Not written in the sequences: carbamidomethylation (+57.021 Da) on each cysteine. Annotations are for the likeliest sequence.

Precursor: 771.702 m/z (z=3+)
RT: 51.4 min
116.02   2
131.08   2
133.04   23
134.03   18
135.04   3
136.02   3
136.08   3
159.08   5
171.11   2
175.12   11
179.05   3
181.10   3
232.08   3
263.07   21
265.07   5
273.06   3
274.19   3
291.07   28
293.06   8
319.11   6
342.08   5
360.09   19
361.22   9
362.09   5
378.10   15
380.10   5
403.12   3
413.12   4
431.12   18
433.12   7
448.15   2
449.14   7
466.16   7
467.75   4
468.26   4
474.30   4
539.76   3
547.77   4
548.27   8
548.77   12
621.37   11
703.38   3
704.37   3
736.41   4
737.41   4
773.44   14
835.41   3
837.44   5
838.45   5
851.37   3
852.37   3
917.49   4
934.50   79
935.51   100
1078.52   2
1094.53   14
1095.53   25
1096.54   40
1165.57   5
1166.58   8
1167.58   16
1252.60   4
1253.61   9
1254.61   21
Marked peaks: -
Proposed peptide: no confident match
Observed mass: 2312.084 Da

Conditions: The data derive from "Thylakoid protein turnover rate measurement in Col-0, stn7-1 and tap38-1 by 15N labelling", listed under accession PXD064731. Biological source: Arabidopsis thaliana. The sample: strain: Col-0; genotype: wild type; treatment: 15N metabolic labelling. The enzyme used for digestion was trypsin. Instrument: Orbitrap Exploris 240; fragmentation: HCD.